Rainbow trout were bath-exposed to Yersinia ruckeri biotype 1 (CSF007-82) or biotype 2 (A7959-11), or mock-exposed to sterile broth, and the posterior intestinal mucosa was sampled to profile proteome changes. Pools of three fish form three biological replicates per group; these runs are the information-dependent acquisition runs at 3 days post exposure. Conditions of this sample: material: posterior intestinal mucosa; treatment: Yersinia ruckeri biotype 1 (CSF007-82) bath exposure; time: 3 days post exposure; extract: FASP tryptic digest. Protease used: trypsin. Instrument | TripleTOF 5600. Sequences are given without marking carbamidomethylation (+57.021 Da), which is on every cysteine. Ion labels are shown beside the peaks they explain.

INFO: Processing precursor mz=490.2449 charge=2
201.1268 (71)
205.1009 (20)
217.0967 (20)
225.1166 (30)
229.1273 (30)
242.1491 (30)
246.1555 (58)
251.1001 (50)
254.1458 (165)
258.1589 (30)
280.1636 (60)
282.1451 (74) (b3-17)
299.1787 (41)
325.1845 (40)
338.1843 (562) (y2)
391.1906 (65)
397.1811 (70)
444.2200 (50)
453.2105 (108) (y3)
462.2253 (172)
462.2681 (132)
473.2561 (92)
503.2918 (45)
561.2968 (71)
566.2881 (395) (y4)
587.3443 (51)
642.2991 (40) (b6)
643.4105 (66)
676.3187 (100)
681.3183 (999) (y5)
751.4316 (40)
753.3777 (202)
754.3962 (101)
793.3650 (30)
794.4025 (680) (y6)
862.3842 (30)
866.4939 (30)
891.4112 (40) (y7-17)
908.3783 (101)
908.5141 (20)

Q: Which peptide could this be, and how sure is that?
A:
1) ANIDLDYR: 0.99

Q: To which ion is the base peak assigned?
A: m/z 681.3183, ion y5, the last 5 residues (DLDYR), charge 1+.

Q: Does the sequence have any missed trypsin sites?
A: Zero missed sites.

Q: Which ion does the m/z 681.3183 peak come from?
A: Ion y5 is the peak at m/z 681.3183: the last 5 residues (DLDYR), charge 1+.

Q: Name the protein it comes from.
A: Jacalin-type lectin domain-containing protein (GSONMT00012863001, A0A060YTI6), residues 301 to 308 (other genes whose proteins hold it: 1).